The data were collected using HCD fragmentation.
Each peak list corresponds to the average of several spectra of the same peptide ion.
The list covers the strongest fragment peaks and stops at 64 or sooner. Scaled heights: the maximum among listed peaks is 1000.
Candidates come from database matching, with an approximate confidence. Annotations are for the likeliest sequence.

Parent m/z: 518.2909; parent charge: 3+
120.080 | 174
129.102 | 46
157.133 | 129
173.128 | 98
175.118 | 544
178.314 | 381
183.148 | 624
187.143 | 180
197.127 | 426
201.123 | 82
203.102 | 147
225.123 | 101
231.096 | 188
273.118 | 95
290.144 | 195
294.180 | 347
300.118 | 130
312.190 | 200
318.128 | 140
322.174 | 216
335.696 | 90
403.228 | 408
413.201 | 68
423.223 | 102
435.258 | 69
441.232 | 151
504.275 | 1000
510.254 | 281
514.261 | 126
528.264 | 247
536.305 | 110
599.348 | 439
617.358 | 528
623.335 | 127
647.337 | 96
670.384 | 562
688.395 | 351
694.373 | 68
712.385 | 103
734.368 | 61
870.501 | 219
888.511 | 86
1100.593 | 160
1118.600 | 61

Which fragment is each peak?
173.128,internal SL-CO
175.118,y1
197.127,a2
201.123,internal SL
203.102,internal TE-CO
225.123,b2
231.096,internal TE
273.118,y2-NH3
290.144,y2
294.180,a3
300.118,internal TES-H2O
312.190,internal PLT
318.128,internal TES
322.174,b3
335.696,y6-H2O++
403.228,y3
435.258,b4
441.232,internal PLTE
504.275,y4
528.264,internal PLTES
536.305,b5
599.348,y5-H2O
617.358,y5
647.337,b6-H2O
670.384,y6-H2O
688.395,y6
734.368,b7-H2O
870.501,y8-H2O
888.511,y8
1100.593,y10-H2O
1118.600,y10

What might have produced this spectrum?
E(pyro)LPLTESLALTIDR, very high, 99%

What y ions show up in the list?
y1, y2, y3, y4, y5, y6, y8 and y10.

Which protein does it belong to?
2,3-bisphosphoglycerate-dependent phosphoglycerate mutase (gpmA, P62707), residues 147 to 160.

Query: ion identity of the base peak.
Ion y4 is the peak at m/z 504.275: the last 4 residues (TIDR), charge 1+.

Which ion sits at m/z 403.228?
It is y3 at m/z 403.228: the last 3 residues (IDR), charge 1+.